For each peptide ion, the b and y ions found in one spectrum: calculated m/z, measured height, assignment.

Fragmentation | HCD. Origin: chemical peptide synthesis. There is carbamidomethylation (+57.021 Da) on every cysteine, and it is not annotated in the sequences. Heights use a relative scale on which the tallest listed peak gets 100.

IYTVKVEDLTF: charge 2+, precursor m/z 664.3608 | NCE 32
166.086   100 y(1), 267.134   57 y(2), 277.155   34 b(2), 378.202   17 b(3), 426.229   6 y(7)^2, 474.755   2 b(8)^2,
477.271   2 b(4), 704.434   11 b(6), 833.477   13 b(7), 851.451   11 y(7), 948.504   37 b(8), 950.519   6 y(8),
1051.567   21 y(9), 1061.588   19 b(9), 1162.635   4 b(10), 1214.630   5 y(10)

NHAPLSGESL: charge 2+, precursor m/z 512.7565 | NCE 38
110.071   10 imm. H, 132.102   48 y(1), 219.134   58 y(2), 252.109   81 b(2), 323.146   100 b(3), 420.199   4 b(4),
533.283   13 b(5), 620.315   4 b(6), 677.337   14 b(7), 806.379   11 b(8), 893.411   2 b(9)

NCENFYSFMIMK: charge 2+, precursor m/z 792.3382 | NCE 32
147.113   40 y(1), 275.081   100 b(2), 278.153   81 y(2), 391.237   43 y(3), 404.123   53 b(3), 518.166   15 b(4),
522.278   38 y(4), 665.235   6 b(5), 669.346   27 y(5), 756.378   76 y(6), 919.442   89 y(7), 1066.510   38 y(8),
1180.553   38 y(9), 1309.596   31 y(10)

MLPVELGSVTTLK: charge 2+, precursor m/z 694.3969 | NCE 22
245.132   5 b(2), 570.296   2 b(5), 572.335   100 y(11)^2, 628.877   2 y(12)^2, 648.393   1 y(6), 683.380   2 b(6),
705.414   5 y(7), 818.498   3 y(8), 947.541   4 y(9), 1046.609   1 y(10), 1143.662   9 y(11)